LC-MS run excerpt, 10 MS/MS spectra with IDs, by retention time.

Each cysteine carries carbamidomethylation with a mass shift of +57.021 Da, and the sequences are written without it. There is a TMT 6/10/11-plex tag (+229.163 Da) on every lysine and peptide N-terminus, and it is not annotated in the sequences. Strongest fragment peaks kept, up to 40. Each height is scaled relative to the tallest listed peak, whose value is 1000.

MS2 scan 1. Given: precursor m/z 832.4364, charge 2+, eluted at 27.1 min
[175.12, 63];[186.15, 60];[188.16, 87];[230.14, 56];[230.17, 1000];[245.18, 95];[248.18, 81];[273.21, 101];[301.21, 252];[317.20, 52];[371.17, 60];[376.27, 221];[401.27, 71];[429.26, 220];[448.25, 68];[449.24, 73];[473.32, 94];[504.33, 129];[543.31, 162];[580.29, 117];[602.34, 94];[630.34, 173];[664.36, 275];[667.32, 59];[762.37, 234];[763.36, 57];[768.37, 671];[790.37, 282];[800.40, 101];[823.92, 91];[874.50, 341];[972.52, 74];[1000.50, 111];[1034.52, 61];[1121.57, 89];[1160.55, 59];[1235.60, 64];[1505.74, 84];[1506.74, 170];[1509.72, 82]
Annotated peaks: 230.17 is tag ion; 273.21 is a1; 301.21 is b1; 371.17 is internal CPI; 376.27 is y1; 401.27 is a2; 429.26 is b2; 504.33 is y2; 543.31 is b3; 602.34 is a4; 630.34 is b4; 664.36 is y3; 762.37 is a5; 790.37 is b5; 823.92 is precursor-NH3++; 874.50 is y5; 972.52 is a7; 1000.50 is b7; 1034.52 is y6; 1121.57 is y7; 1160.55 is b8; 1235.60 is y8
Peptide: AQNSCPICQK
Confidence: 99%
Other contenders: none found
Monoisotopic mass: 1662.8587 Da | Share of listed intensity explained: 67% | Order taken from the database: P6-I7

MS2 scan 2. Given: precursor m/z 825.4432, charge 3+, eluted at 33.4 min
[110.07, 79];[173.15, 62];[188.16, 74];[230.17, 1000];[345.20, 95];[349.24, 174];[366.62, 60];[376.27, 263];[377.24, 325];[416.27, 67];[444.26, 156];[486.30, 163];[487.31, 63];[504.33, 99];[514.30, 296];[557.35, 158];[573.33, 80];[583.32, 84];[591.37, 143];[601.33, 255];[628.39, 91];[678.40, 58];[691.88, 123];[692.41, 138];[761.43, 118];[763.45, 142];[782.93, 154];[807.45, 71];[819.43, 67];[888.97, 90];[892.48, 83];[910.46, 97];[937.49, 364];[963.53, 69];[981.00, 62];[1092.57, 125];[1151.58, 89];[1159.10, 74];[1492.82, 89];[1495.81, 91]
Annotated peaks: 110.07 is imm. H; 230.17 is tag ion; 349.24 is a1; 376.27 is y1; 377.24 is b1; 486.30 is a2; 487.31 is y2-NH3; 504.33 is y2; 514.30 is b2; 573.33 is a3; 583.32 is b3-H2O; 591.37 is y3; 601.33 is b3; 691.88 is b8++; 692.41 is y4; 763.45 is y5; 782.93 is y10++; 819.43 is precursor-H2O+++; 888.97 is y12++; 892.48 is y6; 910.46 is b6; 937.49 is y13++; 963.53 is y7; 981.00 is y14++; 1092.57 is y8
Peptide: FHSPPDKDEAEATSQK
Confidence: 99%
Other contenders: none found
Monoisotopic mass: 2473.3058 Da | Share of listed intensity explained: 77% | Protein's organism: Mus musculus | Order taken from the database: P5-D6, K7-D8

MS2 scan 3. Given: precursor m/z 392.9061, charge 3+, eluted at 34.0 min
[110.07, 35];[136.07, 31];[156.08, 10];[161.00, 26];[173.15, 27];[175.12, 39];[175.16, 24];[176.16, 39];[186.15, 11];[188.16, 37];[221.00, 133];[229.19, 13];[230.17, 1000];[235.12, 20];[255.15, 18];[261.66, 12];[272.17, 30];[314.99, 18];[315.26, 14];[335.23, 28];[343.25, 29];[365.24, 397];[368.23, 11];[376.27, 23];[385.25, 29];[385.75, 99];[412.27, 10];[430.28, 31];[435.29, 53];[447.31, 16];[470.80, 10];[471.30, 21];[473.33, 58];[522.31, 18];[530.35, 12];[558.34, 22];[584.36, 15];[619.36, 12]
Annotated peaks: 110.07 is imm. H; 175.12 is y1; 230.17 is tag ion; 255.15 is y2-NH3; 261.66 is y4++; 272.17 is y2; 315.26 is a1; 343.25 is b1; 368.23 is y3-NH3; 385.25 is y3; 412.27 is b2-H2O; 430.28 is b2; 522.31 is y4; 530.35 is a3; 558.34 is b3; 619.36 is y5
Peptide: LSQPHLPR
Confidence: 90%
Other contenders: none found
Monoisotopic mass: 1175.6978 Da | Share of listed intensity explained: 54% | Protein's organism: Mus musculus | Order taken from the database: none

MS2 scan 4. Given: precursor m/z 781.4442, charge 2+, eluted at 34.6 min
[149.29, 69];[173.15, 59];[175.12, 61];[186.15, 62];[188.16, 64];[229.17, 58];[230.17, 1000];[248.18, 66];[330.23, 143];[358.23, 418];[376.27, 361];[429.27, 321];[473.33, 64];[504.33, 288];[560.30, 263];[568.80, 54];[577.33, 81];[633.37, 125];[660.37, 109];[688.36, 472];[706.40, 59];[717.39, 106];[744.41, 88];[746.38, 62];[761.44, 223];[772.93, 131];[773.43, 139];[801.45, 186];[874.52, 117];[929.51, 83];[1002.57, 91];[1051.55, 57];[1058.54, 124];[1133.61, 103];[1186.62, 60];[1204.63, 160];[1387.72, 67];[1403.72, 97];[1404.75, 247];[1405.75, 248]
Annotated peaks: 230.17 is tag ion; 330.23 is a1; 358.23 is b1; 376.27 is y1; 429.27 is b2; 504.33 is y2; 560.30 is b3; 633.37 is y3; 660.37 is a4; 688.36 is b4; 744.41 is y4-NH3; 761.44 is y4; 772.93 is precursor-NH3++; 773.43 is precursor-NH3++ 13C; 801.45 is b5; 874.52 is y5; 929.51 is b6; 1002.57 is y6; 1058.54 is b7; 1133.61 is y7; 1186.62 is b8
Peptide: QAMQIQEQK
Confidence: 99%
Other contenders: none found
Monoisotopic mass: 1560.8700 Da | Share of listed intensity explained: 74% | Protein's organism: Mus musculus | Order taken from the database: none

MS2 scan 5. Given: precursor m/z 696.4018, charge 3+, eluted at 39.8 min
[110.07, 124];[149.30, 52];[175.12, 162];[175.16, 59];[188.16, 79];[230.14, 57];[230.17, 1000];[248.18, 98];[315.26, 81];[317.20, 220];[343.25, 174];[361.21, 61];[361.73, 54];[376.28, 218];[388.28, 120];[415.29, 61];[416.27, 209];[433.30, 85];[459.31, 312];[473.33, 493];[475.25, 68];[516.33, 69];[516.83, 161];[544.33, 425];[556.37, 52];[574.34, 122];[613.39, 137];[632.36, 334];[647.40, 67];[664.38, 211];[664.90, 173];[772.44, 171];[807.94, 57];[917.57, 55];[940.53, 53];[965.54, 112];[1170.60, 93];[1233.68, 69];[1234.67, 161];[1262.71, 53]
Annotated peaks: 230.17 is tag ion; 317.20 is b1; 376.28 is y1; 388.28 is a2; 416.27 is b2; 459.31 is y4++; 473.33 is y2; 516.33 is a3; 516.83 is y5++; 544.33 is b3; 574.34 is y6++; 772.44 is y10++; 807.94 is b11++; 940.53 is b7; 1170.60 is b9; 1262.71 is y7
Peptide: SVQPLADDDSKPK
Confidence: 99%
Other contenders: none found
Monoisotopic mass: 2086.1879 Da | Share of listed intensity explained: 59% | Protein's organism: Mus musculus | Order taken from the database: P4-A6, S10-K11

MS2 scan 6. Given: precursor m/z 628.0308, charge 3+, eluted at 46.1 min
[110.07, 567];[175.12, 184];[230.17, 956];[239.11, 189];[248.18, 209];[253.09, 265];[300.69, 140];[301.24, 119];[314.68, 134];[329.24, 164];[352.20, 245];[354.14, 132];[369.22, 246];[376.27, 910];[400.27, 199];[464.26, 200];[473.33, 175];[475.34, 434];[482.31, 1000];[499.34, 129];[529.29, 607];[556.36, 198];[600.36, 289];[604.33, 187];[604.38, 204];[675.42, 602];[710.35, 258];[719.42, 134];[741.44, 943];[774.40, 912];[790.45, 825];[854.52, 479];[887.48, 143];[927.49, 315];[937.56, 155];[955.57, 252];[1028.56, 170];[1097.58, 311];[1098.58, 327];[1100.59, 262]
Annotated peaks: 110.07 is imm. H; 230.17 is tag ion; 239.11 is internal TH; 253.09 is internal HD; 352.20 is internal LTH; 354.14 is internal THD; 376.27 is y1; 464.26 is y6++; 475.34 is y2; 529.29 is b3; 604.33 is b9++; 604.38 is y3; 675.42 is y4; 741.44 is b5; 790.45 is y5; 854.52 is b6; 937.56 is b7-H2O; 955.57 is b7; 1028.56 is y7
Peptide: GQNVLLTHDAEVK
Confidence: 99%
Other contenders: none found
Monoisotopic mass: 1881.0726 Da | Share of listed intensity explained: 59% | Protein's organism: Mus musculus | Order taken from the database: G1-N3, V4-L5

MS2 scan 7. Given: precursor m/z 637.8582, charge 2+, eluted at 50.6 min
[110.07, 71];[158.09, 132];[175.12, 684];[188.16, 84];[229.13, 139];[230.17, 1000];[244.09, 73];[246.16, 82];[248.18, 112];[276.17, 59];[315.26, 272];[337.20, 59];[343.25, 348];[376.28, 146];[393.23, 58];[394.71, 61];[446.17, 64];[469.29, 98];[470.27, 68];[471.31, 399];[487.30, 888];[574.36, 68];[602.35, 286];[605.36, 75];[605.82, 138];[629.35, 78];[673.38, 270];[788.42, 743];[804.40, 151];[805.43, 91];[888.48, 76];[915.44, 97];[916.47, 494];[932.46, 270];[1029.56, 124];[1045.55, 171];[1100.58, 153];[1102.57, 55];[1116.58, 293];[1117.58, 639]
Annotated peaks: 158.09 is y1-NH3; 175.12 is y1; 229.13 is y2-NH3; 230.17 is tag ion; 244.09 is internal DQ; 246.16 is y2; 315.26 is a1; 343.25 is b1; 446.17 is internal QMAD; 469.29 is y4-H2O; 470.27 is y4-NH3; 471.31 is b2; 487.30 is y4; 574.36 is a3; 602.35 is b3; 788.42 is b5; 804.40 is y7; 888.48 is a6; 915.44 is y8-NH3; 916.47 is b6; 932.46 is y8; 1029.56 is b7
Peptide: LQMADQIAR
Confidence: 99%
Other contenders: none found
Monoisotopic mass: 1273.7015 Da | Share of listed intensity explained: 72% | Order taken from the database: A4-D5

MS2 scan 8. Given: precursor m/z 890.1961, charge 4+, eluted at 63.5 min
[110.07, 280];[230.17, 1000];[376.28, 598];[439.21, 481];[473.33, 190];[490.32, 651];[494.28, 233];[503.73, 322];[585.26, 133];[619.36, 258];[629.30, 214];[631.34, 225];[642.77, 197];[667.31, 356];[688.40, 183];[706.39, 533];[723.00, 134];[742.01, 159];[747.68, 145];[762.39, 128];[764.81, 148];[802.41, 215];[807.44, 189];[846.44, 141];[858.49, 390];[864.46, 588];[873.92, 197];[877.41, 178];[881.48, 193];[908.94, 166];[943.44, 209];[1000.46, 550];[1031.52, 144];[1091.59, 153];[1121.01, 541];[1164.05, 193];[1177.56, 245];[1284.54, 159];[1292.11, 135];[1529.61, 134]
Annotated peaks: 110.07 is imm. H; 230.17 is tag ion; 376.28 is y1; 439.21 is b5++; 490.32 is y2; 494.28 is b2; 503.73 is b6++; 585.26 is b7++; 619.36 is y3; 629.30 is b11+++; 631.34 is b3; 642.77 is b8++; 667.31 is b12+++; 706.39 is y4; 747.68 is b15+++; 762.39 is b4; 764.81 is b10++; 807.44 is y5; 864.46 is y6; 877.41 is b5; 943.44 is b11++; 1000.46 is b12++; 1091.59 is y8; 1121.01 is b15++; 1177.56 is b16++; 1284.54 is b8
Peptide: TYHMDEYDEDKNPSGIINLGTSENK
Confidence: 99%
Other contenders: none found
Monoisotopic mass: 3556.7600 Da | Share of listed intensity explained: 77% | Order taken from the database: T1-Y2, E9-D10, P13-G15, N18-L19

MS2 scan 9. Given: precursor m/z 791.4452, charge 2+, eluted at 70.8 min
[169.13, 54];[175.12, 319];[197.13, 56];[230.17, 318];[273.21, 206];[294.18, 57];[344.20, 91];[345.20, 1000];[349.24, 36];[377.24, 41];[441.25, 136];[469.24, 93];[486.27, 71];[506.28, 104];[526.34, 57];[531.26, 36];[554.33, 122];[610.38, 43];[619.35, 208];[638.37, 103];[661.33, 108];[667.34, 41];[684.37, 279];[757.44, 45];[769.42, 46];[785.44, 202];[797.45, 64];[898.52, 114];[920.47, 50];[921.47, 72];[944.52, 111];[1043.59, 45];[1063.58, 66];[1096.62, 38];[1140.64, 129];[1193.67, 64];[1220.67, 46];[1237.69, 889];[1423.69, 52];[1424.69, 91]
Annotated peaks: 169.13 is internal PV-CO; 175.12 is y1; 197.13 is internal PV; 230.17 is tag ion; 294.18 is internal PPV; 344.20 is internal PVF; 345.20 is b1; 441.25 is internal PPVF; 469.24 is y4-NH3; 486.27 is y4; 554.33 is internal PPVFI; 610.38 is a4; 619.35 is y11++; 638.37 is b4; 667.34 is y6-NH3; 684.37 is y6; 757.44 is a5; 785.44 is b5; 797.45 is y7; 898.52 is b6; 944.52 is y8; 1043.59 is y9; 1096.62 is b8; 1140.64 is y10; 1193.67 is b9; 1220.67 is y11-NH3; 1237.69 is y11
Peptide: DPPVFIPTPVDR
Confidence: 99%
Other contenders: none found
Monoisotopic mass: 1580.8765 Da | Share of listed intensity explained: 83% | Protein's organism: Mus musculus | Order taken from the database: P7-T8, V10-D11

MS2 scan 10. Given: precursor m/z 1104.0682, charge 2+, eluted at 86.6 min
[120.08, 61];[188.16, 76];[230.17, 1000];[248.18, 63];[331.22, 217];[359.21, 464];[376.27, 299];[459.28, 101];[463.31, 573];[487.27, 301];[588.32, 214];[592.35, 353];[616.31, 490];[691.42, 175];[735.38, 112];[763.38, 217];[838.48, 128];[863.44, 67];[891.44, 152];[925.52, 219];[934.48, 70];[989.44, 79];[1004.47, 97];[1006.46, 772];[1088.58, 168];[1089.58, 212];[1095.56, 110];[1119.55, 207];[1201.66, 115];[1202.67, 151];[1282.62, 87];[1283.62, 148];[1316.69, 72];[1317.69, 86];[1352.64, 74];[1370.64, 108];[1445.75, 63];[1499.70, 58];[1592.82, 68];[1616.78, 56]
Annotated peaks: 120.08 is imm. F; 230.17 is tag ion; 331.22 is a1; 359.21 is b1; 376.27 is y1; 459.28 is a2; 463.31 is y2; 487.27 is b2; 588.32 is a3; 592.35 is y3; 616.31 is b3; 691.42 is y4; 735.38 is a4; 763.38 is b4; 838.48 is y5; 863.44 is a5; 891.44 is b5; 925.52 is y6; 989.44 is b6-NH3; 1006.46 is b6; 1088.58 is y7; 1089.58 is y7 13C; 1095.56 is precursor-NH3++; 1119.55 is b7; 1201.66 is y8; 1202.67 is y8 13C; 1282.62 is b8; 1316.69 is y9; 1317.69 is y9 13C
Peptide: EQEFQDIYSFVESK
Confidence: 99%
Other contenders: none found
Monoisotopic mass: 2206.1200 Da | Share of listed intensity explained: 89% | Protein's organism: Mus musculus | Order taken from the database: none

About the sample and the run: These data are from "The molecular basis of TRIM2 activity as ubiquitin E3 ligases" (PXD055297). Species listed for the study: Homo sapiens and Mus musculus. Sample conditions: method: TMT isobaric labelling, high pH reversed-phase fractionation, nanoLC-MS/MS DDA; fraction: fraction 11. Digestion of the proteins employed trypsin. The spectra were recorded with HCD fragmentation.